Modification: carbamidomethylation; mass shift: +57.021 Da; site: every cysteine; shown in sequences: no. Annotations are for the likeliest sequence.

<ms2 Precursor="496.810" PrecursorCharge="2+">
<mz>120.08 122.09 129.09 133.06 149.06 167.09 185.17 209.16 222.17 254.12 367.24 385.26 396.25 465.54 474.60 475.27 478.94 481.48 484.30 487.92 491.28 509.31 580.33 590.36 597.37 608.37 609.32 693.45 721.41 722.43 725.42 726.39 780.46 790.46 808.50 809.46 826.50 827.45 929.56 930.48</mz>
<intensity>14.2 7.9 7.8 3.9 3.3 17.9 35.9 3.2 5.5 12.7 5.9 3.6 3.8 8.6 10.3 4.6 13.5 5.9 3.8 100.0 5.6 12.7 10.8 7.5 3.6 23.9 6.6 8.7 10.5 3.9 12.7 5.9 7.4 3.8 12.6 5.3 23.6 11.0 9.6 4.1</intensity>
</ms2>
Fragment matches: [(484.30, "y(4)"), (597.37, "y(5) +L"), (826.50, "y(8) +TGA"), (509.31, "b(5)"), (608.37, "b(6) +V"), (808.50, "b(8) +LS"), (367.24, "y(3)-H2O"), (809.46, "y(8)-NH3"), (491.28, "b(5)-H2O"), (590.36, "b(6)-H2O"), (790.46, "b(8)-H2O"), (396.25, "b(8)-NH3++")]
Plausible peptides:
1. R[Label:13C(6)15N(4)]TGALVLSR[Label:13C(6)15N(4)] - 0.99
Mods: a heavy SILAC label on R1 and a heavy SILAC label on R9
Elemental formula: C29[13C]12H77N7[15N]8O12
Monoisotopic mass: 991.6042 Da
Intensity explained: 24%
Backbone bonds with an ion: 5 of 8
Source protein: Leukosialin (SPN, P16150)
Position in protein: 284-292
Species: Homo sapiens
Stretches of unproven order: T2-A4, L7-S8

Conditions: The specimen is from Homo sapiens. Mass spectrometer used: Orbitrap Fusion.